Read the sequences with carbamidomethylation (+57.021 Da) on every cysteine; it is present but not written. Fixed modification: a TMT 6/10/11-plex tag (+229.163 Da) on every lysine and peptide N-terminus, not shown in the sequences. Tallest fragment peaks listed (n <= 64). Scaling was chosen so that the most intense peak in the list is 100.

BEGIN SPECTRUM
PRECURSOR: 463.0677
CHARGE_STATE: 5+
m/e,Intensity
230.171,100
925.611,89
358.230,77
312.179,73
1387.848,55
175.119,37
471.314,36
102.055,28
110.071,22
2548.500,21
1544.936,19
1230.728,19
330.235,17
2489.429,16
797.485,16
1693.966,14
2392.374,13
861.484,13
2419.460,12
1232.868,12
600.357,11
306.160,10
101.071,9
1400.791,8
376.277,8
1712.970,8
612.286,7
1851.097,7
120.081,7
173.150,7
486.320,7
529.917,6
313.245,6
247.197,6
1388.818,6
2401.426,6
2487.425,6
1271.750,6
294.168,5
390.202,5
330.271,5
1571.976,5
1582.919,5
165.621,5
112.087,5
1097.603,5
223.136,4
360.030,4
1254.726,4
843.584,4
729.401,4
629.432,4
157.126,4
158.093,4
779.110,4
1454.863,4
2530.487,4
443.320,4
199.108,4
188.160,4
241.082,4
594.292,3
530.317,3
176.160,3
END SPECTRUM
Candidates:
1) QLEEQKKQGQDHR, secure, 99%
PTMs: only the fixed ones | Monoisotopic mass: 2310.3013 Da | Error: +0.4 ppm | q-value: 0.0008 | Protein match: Glucocorticoid modulatory element-binding protein 1 (GMEB1, Q9Y692) | Taxon: Homo sapiens | Neutral mass: 2310.302 Da
Fragment matches:
101.071: imm(Q)
102.055: imm(E)
110.071: imm(H)
112.087: imm(R-NH3)
158.093: y1-NH3
175.119: y1
230.171: tag ion
294.168: y2-H2O
312.179: y2
330.235: a1
358.230: b1
443.320: a2
471.314: b2
600.357: b3
612.286: y5
729.401: b4
843.584: internal QKK
1097.603: y7
1454.863: y8
1571.976: b7
1582.919: y9
1693.966: y10-H2O

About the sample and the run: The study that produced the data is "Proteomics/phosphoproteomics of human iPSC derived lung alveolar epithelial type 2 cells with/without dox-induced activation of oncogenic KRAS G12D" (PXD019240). The analysed material came from Homo sapiens. Sample details: strain: iPSC line with NKX2-1 GFP and SFTPC tdTomato reporters; material: iPSC-derived alveolar epithelial type 2 cells; genotype: doxycycline-inducible KRAS G12D in AAVS1; extract: whole proteome; tmt mix: doxycycline vs vehicle. The proteins were cleaved with trypsin. Mass spectrometer used: Q Exactive HF-X. Fragment peaks have been charge-reduced to 1+ wherever their charge could be determined.